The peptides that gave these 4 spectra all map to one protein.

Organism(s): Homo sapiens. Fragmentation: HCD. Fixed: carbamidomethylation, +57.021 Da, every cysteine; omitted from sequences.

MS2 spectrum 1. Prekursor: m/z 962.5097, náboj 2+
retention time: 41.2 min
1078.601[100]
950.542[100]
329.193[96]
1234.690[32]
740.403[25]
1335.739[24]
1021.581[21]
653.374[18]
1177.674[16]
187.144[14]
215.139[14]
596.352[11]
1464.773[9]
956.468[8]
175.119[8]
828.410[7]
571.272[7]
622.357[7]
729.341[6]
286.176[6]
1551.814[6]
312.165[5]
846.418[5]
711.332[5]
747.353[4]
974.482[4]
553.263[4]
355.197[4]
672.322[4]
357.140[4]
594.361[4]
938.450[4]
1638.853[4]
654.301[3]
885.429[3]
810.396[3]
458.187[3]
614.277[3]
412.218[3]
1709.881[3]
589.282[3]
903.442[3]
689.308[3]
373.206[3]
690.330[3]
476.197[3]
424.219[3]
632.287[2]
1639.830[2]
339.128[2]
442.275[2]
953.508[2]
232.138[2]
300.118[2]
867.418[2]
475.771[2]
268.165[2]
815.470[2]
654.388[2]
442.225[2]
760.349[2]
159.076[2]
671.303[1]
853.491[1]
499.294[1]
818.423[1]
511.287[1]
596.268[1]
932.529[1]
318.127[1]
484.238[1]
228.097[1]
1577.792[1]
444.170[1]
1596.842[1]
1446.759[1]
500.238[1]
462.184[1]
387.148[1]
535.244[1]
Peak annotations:
y1 +R 175.12
y2 +G 232.14
y3 +P 329.19
y4 +I 442.28
y5 +G 499.29
y6 +P 596.35
y7 +G 653.37
y8 +S 740.40
y9 +I 853.49
y10 +P 950.54
y10^2 475.77
y11 +A 1021.58
y11^2 511.29
y12 +G 1078.60
y13 +V 1177.67
y14 +G 1234.69
y15 +T 1335.74
y16 +E 1464.77
y17 +S 1551.81
y18 +S 1638.85
y19 +A 1709.88
b2 +TL 215.14
b3 +A 286.18
b4 +S 373.21
b6 +SE 589.28
b7 +T 690.33
b8 +G 747.35
b9 +V 846.42
b10 +G 903.44
b11 +A 974.48
y3-NH3 312.17
y10-H2O 932.53
y16-H2O 1446.76
b3-H2O 268.17
b4-H2O 355.20
b5-H2O 442.23
b6-H2O 571.27
b7-H2O 672.32
b8-H2O 729.34
b9-H2O 828.41
b10-H2O 885.43
b11-H2O 956.47
a2 187.14
a9 818.42
parent-H2O^2 953.51
int(AS) 159.08
int(SET-H2O) 300.12
int(SET) 318.13
Top candidate: TLASSETGVGAPISGPGIPGR [0.99]

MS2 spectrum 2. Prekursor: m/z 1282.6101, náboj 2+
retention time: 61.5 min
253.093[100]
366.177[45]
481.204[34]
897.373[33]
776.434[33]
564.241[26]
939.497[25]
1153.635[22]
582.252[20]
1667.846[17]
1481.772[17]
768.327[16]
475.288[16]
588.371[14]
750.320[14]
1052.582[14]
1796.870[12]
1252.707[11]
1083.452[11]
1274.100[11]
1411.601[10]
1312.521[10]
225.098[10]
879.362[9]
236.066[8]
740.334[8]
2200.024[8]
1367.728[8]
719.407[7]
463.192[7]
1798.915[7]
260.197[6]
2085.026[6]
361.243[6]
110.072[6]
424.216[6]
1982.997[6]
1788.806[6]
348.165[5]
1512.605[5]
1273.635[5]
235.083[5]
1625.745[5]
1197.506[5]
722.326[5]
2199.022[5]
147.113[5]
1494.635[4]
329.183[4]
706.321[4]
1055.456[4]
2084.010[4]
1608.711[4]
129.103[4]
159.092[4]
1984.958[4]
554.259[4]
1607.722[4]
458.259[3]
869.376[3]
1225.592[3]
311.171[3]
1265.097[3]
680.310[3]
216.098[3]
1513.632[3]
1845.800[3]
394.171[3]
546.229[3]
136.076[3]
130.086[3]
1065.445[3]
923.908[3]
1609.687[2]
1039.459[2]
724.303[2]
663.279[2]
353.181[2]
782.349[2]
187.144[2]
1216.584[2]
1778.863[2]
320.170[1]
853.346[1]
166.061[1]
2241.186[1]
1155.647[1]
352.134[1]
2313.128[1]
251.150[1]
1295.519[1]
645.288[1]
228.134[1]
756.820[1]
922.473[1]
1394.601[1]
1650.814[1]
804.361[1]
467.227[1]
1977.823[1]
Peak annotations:
y1 +K 147.11
y2 +L 260.20
y3 +T 361.24
y4 +N 475.29
y5 +L 588.37
y6 +M 719.41
y7 +G 776.43
y8 +Y 939.50
y9 +L 1052.58
y10 +T 1153.64
y11 +V 1252.71
y12 +D 1367.73
y13 +N 1481.77
y14 +W 1667.85
y15 +E 1796.87
y16 +W 1983.00
y17 +T 2084.01
y18 +D 2199.02
b2 +DH 253.09
b3 +I 366.18
b4 +D 481.20
b5 +T 582.25
b6 +W 768.33
b7 +E 897.37
b8 +W 1083.45
b9 +N 1197.51
b10 +D 1312.52
b11 +V 1411.60
b12^2 +T 756.82
b13 +L 1625.75
b14 +Y 1788.81
b15 +G 1845.80
y1-H2O 129.10
y1-NH3 130.09
y4-NH3 458.26
y8-NH3 922.47
y14-NH3 1650.81
y15-H2O 1778.86
y20-NH3^2 1216.58
b2-H2O 235.08
b3-H2O 348.17
b4-H2O 463.19
b5-H2O 564.24
b6-H2O 750.32
b7-H2O 879.36
b8-H2O 1065.45
b12-H2O 1494.64
b13-H2O 1607.72
b13-NH3 1608.71
b13-H2O^2 804.36
a2 225.10
a5 554.26
a6 740.33
a7 869.38
a8 1055.46
parent-NH3^2 1274.10
int(NT) 216.10
int(LN) 228.13
int(HI) 251.15
int(LNT-H2O) 311.17
int(LNT) 329.18
int(YGM) 352.13
int(HIDT) 467.23
imm H 110.07
imm Y 136.08
imm W 159.09
y17+i 2085.03
y18+i 2200.02
Top candidate: DHIDTWEWNDVTLYGMLNTLK [0.99]

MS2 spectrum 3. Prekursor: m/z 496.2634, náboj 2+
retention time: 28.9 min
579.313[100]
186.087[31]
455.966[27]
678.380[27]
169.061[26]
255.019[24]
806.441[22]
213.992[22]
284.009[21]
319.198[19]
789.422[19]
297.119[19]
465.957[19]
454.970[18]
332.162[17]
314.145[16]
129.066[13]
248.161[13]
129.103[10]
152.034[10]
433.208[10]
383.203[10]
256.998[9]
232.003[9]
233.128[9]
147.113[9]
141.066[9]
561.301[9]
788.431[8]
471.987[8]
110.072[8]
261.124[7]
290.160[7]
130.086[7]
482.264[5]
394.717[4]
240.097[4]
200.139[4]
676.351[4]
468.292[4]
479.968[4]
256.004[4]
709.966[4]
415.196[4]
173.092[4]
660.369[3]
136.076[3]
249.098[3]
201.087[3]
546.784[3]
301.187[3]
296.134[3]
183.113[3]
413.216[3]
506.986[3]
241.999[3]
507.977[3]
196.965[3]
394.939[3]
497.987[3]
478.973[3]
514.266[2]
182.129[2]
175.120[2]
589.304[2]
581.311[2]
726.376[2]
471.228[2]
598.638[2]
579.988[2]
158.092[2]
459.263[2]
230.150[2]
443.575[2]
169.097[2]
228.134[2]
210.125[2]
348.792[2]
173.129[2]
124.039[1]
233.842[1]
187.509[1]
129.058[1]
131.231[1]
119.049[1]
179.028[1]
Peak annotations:
y1 +K 147.11
y2 +T 248.16
y3 +A 319.20
y4 +Y 482.26
y5 +P 579.31
y5^2 290.16
y6 +V 678.38
y7 +Q 806.44
b2 +GQ 186.09
b3 +Q 314.15
b4 +V 413.22
y1-H2O 129.10
y1-NH3 130.09
y2-H2O 230.15
y3-H2O 301.19
y5-H2O 561.30
y6-H2O 660.37
y7-H2O 788.43
y7-NH3 789.42
y7-H2O^2 394.72
b2-NH3 169.06
b3-H2O 296.13
b3-NH3 297.12
a2 158.09
int(AT) 173.09
int(QV-CO) 200.14
int(QV) 228.13
int(PY-CO) 233.13
int(PY) 261.12
int(PYA) 332.16
int(PYAT) 433.21
imm Y 136.08
Top candidate: GQQVPYATK [0.99]

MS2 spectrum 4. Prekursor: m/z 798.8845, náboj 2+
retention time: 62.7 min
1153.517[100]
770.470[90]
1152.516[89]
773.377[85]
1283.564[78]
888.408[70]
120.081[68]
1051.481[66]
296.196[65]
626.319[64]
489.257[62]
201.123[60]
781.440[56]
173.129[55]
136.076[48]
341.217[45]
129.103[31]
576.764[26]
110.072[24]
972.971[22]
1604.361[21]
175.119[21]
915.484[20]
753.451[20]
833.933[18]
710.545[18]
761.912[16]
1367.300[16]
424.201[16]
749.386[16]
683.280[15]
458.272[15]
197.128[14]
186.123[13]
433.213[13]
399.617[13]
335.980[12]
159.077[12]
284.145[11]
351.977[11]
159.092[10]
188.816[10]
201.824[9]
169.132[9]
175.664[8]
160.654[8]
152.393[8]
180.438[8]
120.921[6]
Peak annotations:
y1 +R 175.12
y4 +GAW 489.26
y5 +H 626.32
y6 +F 773.38
y7 +D 888.41
y8 +Y 1051.48
y9 +T 1152.52
y9^2 576.76
y10 +M 1283.56
b2 +IS 201.12
b3-H2O 296.20
a2 173.13
int(SIMT) 433.21
imm H 110.07
imm F 120.08
imm Y 136.08
imm W 159.09
y9+i 1153.52
Top candidate: ISIMTYDFHGAWR [0.99]

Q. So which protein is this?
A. Chitinase-3-like protein 1 (CHI3L1, P36222).

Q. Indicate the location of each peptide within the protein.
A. DHIDTWEWNDVTLYGMLNTLK (64-84), ISIMTYDFHGAWR (201-213), TLASSETGVGAPISGPGIPGR (266-286), GQQVPYATK (313-321).

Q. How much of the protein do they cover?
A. covered=64; length=383 residues; coverage=17%